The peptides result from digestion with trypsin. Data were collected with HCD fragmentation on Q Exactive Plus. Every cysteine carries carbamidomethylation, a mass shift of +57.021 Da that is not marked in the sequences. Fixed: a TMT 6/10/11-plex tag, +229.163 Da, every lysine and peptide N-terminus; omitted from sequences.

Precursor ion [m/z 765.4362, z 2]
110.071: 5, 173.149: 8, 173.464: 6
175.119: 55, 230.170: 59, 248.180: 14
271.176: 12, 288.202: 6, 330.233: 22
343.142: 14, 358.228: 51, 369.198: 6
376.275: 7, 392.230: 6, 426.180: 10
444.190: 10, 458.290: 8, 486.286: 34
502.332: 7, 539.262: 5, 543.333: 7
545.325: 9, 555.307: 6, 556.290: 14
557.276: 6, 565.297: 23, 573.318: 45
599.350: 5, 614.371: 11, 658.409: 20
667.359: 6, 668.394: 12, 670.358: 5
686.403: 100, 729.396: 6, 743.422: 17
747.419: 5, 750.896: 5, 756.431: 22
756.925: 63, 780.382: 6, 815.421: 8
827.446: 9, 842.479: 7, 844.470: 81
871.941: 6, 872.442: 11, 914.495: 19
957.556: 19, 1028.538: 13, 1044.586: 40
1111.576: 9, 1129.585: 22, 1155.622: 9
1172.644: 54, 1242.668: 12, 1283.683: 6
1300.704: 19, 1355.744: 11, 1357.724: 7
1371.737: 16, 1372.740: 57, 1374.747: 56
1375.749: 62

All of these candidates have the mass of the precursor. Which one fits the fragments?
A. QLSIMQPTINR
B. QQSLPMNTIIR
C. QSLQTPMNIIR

B
Totals of matched b and y ions: 4 for A, 17 for B and 10 for C.

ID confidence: 0.99
Peak labels:
- 175.119: y1
- 230.170: whole tag
- 271.176: y2-17
- 288.202: y2
- 330.233: a1
- 343.142: internal-PMN
- 358.228: b1
- 444.190: internal-PMNT
- 458.290: a2
- 486.286: b2
- 502.332: y4
- 545.325: a3
- 555.307: b3-18
- 556.290: b3-17
- 557.276: internal-PMNTI
- 573.318: b3
- 599.350: y5-17
- 658.409: a4
- 668.394: b4-18
- 670.358: internal-PMNTII
- 686.403: b4
- 747.419: y6
- 756.431: p-18(2+)
- 756.925: p-17(2+)
- 827.446: y7-17
- 844.470: y7
- 914.495: b6
- 957.556: y8
- 1028.538: b7
- 1044.586: y9
- 1111.576: b8-18
- 1129.585: b8
- 1155.622: y10-17
- 1172.644: y10
- 1242.668: b9
- 1355.744: b10